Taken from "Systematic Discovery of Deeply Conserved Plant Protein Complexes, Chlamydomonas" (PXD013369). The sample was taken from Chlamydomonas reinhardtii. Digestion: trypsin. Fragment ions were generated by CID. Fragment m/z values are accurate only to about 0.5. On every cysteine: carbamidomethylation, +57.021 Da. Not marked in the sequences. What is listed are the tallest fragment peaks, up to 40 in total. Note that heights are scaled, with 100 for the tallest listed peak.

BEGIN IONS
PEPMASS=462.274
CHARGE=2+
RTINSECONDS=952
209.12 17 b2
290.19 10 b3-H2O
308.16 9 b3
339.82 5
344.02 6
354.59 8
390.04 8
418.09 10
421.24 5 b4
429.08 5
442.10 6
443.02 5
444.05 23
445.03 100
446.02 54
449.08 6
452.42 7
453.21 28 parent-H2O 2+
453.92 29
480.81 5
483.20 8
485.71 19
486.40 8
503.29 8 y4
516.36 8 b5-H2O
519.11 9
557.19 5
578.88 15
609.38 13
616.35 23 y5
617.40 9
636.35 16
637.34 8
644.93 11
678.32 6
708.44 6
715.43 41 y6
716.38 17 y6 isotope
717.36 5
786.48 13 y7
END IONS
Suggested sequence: HAVLLTNR
Estimated confidence: almost certain, 99%
Modified residues: none; Molecular formula: C40H70N14O11; Bond coverage: 4 of 7; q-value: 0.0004; Protein: RCC1-like domain-containing protein (CHLRE_12g498450v5, A8JGJ7); Precursor neutral mass: 922.533 Da; Order not fixed by the main ion series: L5-R8